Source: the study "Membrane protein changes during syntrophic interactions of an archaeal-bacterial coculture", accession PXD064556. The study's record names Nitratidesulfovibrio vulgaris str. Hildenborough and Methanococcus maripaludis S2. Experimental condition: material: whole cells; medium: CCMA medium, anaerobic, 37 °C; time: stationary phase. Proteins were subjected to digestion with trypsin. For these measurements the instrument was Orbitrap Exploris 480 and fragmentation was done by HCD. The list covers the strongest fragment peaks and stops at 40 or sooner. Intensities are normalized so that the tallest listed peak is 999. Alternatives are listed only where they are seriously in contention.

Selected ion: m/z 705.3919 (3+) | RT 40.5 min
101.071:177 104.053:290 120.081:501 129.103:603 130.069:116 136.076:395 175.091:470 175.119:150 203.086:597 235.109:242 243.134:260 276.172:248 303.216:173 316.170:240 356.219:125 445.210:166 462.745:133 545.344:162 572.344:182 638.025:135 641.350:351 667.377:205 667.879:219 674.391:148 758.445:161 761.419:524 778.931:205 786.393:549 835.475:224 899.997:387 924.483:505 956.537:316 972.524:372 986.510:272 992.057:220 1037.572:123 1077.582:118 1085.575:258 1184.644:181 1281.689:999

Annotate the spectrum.
104.053  imm. M
120.081  imm. F
136.076  imm. Y
175.091  a2
175.119  y1
203.086  b2
243.134  internal LE
276.172  internal FK
303.216  y2
316.170  b3
356.219  internal LEL
445.210  b4
462.745  y7++
545.344  y4
638.025  y15+++
641.350  y10++
674.391  y5
761.419  y6
778.931  y12++
835.475  y13++
899.997  y14++
924.483  y7
956.537  y15++
992.057  y16++
1037.572  y8
1077.582  b9
1184.644  y9
1281.689  y10

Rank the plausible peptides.
MALELFKPFIYSELEKR
Estimated probability: 99%